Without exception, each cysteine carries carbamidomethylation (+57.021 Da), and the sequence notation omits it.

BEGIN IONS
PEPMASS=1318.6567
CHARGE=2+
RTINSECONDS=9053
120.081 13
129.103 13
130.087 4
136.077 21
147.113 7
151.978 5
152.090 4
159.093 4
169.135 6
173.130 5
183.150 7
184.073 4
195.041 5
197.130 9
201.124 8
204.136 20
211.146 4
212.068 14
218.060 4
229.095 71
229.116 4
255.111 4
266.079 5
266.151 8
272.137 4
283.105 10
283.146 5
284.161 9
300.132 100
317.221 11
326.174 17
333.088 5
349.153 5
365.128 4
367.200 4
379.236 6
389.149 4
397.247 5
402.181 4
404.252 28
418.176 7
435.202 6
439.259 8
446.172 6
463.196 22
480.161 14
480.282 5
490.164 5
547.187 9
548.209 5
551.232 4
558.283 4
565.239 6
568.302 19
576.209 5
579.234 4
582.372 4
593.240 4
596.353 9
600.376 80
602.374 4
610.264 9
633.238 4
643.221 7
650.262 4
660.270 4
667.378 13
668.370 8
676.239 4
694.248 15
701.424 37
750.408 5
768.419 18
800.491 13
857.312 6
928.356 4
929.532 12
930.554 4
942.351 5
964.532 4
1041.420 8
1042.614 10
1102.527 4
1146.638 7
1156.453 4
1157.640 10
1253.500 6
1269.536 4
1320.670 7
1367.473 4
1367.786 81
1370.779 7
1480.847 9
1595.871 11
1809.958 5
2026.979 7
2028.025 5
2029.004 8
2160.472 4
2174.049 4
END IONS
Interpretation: NNAYFGCDVDIPIDLEVTPVSIGK (confidence 99%)
Molecular formula: C117H182N28O39S
Calculated monoisotopic mass: 2635.2840 Da
Mass error: +5.6 ppm
Matched intensity: 73%
Cleavages seen: 18 of 23
Residues whose order the peaks leave open: G6-D8, P12-I13, P19-V20
Ion assignments: imm(F) (120.081) | y1-H2O (129.103) | y1-NH3 (130.087) | imm(Y) (136.077) | y1 (147.113) | int. PV-CO (169.135) | int. VT-CO (173.130) | int. IP-CO (183.150) | int. PV (197.130) | int. VT (201.124) | y2 (204.136) | int. IP (211.146) | b2-NH3 (212.068) | int. GC (218.060) | b2 (229.095) | int. PVS-H2O (266.151) | a3 (272.137) | b3-NH3 (283.105) | int. PVS (284.161) | b3 (300.132) | y3 (317.221) | int. DIP (326.174) | int. GCD (333.088) | int. NAY (349.153) | int. FGC (365.128) | int. VTPV (397.247) | y4 (404.252) | a4 (435.202) | int. DIPI (439.259) | b4-NH3 (446.172) | b4 (463.196) | int. FGCD (480.161) | int. CDVD (490.164) | int. PIDLE (568.302) | y6-H2O (582.372) | b5-NH3 (593.240) | y6 (600.376) | b5 (610.264) | b6-NH3 (650.262) | y7 (701.424) | y8 (800.491) | y9 (929.532) | b8 (942.351) | b9 (1041.420) | y10 (1042.614) | b10 (1156.453) | y11 (1157.640) | b11 (1269.536) | y13 (1367.786) | y14 (1480.847)

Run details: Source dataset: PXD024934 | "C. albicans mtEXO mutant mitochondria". Sample source (organism): Candida albicans. The sample: material: isolated mitochondria; extract: FASP trypsin digest. Digest: trypsin. Spectra were recorded on LTQ Orbitrap Elite using HCD fragmentation.